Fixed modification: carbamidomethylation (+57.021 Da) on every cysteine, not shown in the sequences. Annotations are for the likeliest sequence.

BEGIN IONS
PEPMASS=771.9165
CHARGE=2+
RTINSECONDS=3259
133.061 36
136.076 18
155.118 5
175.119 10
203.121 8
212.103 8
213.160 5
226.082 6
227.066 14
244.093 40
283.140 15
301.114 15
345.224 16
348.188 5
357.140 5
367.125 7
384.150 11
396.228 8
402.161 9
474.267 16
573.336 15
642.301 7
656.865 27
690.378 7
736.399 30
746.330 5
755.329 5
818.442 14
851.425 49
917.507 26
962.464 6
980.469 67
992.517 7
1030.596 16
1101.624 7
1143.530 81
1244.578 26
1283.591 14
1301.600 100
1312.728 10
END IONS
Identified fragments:
| m/z | ion |
|---|---|
| 203.12 | a2 |
| 348.19 | y4 |
| 656.87 | y14(2+) |
| 690.38 | y8 |
| 818.44 | y9 |
| 917.51 | y10 |
| 1030.60 | y11 |
| 1101.62 | y12 |
| 1312.73 | y14 |
Best hit: VMPNAIVQSVGVSGGK, 0.90
Modifications: none
Chemical formula: C66H115N19O21S
Calculated monoisotopic mass: 1541.8236 Da
Matched intensity: 15%
Backbone bonds with an ion: 7 of 15
Protein: Apoptosis-inducing factor 1, mitochondrial (Aifm1, Q9JM53)
Position in protein: 362-377
Order not fixed by the main ion series: V1-M2, P3-N4, S9-V12, S13-K16
Likely interfering peptide: DQGTYEDYVEGLR (2+, m/z 772.85): y1 175.12, b2 244.09, b3 301.11, y3 345.22, b4 402.16, y4 474.27, y5 573.34, y6 736.40, y7 851.43, y8 980.47, y9 1143.53, y10 1244.58, y11 1301.60

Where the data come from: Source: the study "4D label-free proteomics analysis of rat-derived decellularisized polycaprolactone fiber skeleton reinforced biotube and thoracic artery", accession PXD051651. The specimen is from Rattus norvegicus. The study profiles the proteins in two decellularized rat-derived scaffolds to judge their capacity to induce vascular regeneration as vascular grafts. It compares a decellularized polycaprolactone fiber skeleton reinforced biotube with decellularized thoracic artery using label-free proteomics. Decellularized scaffolds trypsin-digested; peptides separated on EASY-nLC 1000 nano-UHPLC, NSI ionization, analysed label-free (4D) on Orbitrap Exploris 480. Sample details: material: decellularized polycaprolactone fiber reinforced biotube. Digestion protease: trypsin. Fragmented by HCD.